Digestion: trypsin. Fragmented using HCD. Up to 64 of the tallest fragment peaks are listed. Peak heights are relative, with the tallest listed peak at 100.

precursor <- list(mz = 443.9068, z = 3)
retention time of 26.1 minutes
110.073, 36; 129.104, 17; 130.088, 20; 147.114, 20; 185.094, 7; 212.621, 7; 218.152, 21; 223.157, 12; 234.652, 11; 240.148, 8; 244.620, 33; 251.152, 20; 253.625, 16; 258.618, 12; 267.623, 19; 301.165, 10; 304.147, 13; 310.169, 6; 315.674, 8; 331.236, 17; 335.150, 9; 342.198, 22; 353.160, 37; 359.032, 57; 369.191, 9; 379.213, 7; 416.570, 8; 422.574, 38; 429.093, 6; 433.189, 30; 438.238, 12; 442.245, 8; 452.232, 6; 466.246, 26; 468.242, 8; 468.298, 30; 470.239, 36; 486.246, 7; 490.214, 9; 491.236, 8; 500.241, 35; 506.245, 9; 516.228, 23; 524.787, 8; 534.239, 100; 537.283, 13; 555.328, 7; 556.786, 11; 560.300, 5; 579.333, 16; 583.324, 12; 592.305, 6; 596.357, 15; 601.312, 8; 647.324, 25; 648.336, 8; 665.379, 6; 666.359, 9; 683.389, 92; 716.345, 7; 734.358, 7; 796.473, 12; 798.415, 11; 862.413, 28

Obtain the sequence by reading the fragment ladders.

The 3+ precursor ion, m/z 443.9068, has neutral mass 1328.699 Da.

y series, reading in from the C-terminus, initial value water plus a proton (19.018):
y1 147.114: +128.096 = K
y2 218.152: +71.038 = A
y3 331.236: +113.084 = L/I
y4 468.298: +137.062 = H
y5 596.357: +128.059 = Q
y6 683.389: +87.032 = S
y7 796.473: +113.084 = L/I
Last y -> MH+ (whole peptide): 533.23 = an unassigned stretch

b-ion series, N-terminus onward, starting at 1.007 (a proton):
b2 304.147: +303.140 = a gap that could be M(+15.99) + R
b3 433.189: +129.042 = E
b4 534.239: +101.050 = T
b5 647.324: +113.085 = L/I
b6 734.358: +87.034 = S
b7 862.413: +128.055 = Q

Combined: [303.140]ETLSQHLAK. These steps give only the mass of each gap. Read L as L or I.

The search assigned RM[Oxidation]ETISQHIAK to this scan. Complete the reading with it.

Gap 303.140 -> RM[Oxidation] (303.137)
Total: 1328.687 Da calculated, 1328.699 Da from the precursor.

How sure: 0.99
Fragment ions: 110.073 is imm H | 129.104 is y1-H2O | 130.088 is y1-NH3 | 147.114 is y1 | 218.152 is y2 | 223.157 is internal HI-CO | 234.652 is y4^2+ | 240.148 is b2-CH4SO | 251.152 is internal HI | 258.618 is b4-H2O^2+ | 267.623 is b4^2+ | 304.147 is b2 | 331.236 is y3 | 335.150 is internal SQH-H2O | 342.198 is y6^2+ | 353.160 is internal SQH | 369.191 is b3-CH4SO | 379.213 is internal QHI | 422.574 is precursor-CH4SO^3+ | 433.189 is b3 | 466.246 is internal ISQH | 468.298 is y4 | 470.239 is b4-CH4SO | 491.236 is b8-H2O^2+ | 500.241 is b8^2+ | 506.245 is a4 | 516.228 is b4-H2O | 534.239 is b4 | 556.786 is b9^2+ | 579.333 is y5-NH3 | 583.324 is b5-CH4SO | 592.305 is b10^2+ | 596.357 is y5 | 647.324 is b5 | 665.379 is y6-H2O | 666.359 is y6-NH3 | 683.389 is y6 | 716.345 is b6-H2O | 734.358 is b6 | 796.473 is y7 | 798.415 is b7-CH4SO | 862.413 is b7